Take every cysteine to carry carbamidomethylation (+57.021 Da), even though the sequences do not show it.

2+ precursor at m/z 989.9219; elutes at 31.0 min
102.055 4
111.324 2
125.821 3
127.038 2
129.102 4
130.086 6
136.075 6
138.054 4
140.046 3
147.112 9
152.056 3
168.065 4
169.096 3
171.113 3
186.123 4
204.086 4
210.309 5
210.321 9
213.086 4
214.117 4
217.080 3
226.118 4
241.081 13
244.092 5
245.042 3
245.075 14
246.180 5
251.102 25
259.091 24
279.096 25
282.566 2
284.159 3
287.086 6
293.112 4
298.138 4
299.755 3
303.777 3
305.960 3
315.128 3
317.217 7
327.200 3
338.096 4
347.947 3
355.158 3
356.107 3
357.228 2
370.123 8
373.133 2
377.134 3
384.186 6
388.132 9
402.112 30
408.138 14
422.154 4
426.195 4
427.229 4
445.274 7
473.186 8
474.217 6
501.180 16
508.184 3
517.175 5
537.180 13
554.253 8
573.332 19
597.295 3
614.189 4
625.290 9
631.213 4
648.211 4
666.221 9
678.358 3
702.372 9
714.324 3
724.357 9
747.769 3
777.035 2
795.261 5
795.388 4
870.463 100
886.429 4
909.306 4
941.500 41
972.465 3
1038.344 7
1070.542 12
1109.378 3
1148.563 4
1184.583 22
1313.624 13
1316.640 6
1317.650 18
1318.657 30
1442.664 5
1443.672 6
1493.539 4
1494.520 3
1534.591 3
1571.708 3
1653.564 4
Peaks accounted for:
mz,ion
147.112,y1 +K
246.180,y2 +V
317.217,y3 +A
445.274,y4 +Q
573.332,y6 +GA
702.372,y7 +E
870.463,y9 +PA
941.500,y10 +A
1070.542,y11 +E
1184.583,y12 +N
1313.624,y13 +E
1442.664,y14 +E
1571.708,y15 +E
279.096,b2 +DY
408.138,b3 +E
537.180,b4 +E
666.221,b5 +E
795.261,b6 +E
909.306,b7 +N
1038.344,b8 +E
1109.378,b9 +A
129.102,y1-H2O
130.086,y1-NH3
648.211,b5-H2O
251.102,a2
169.096,internal AP
171.113,internal AV
241.081,internal EE-H2O
244.092,internal EN
259.091,internal EE
293.112,internal YE
298.138,internal EAP
315.128,internal NEA
355.158,internal PAEG
370.123,internal EEE-H2O
373.133,internal EEN
388.132,internal EEE
422.154,internal YEE
426.195,internal PAEGA
517.175,internal EEEE
554.253,internal PAEGAQ
102.055,imm. E
136.075,imm. Y
1443.672,y14 13C
Assignment: DYEEEENEAPAEGAQAVK
Confidence: 0.99
PTMs: none
Chemical formula: C82H123N21O36
Calculated mass: 1977.8440 Da
Precursor error: -7.4 ppm
Intensity explained: 61%
Bond coverage: 14 of 17
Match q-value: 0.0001
Specificity: one end was not made by the enzyme

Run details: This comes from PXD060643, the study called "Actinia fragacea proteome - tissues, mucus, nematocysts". The sample comes from Actinia fragacea. The proteins were cleaved with trypsin. Recorded with HCD fragmentation (instrument: Q Exactive HF).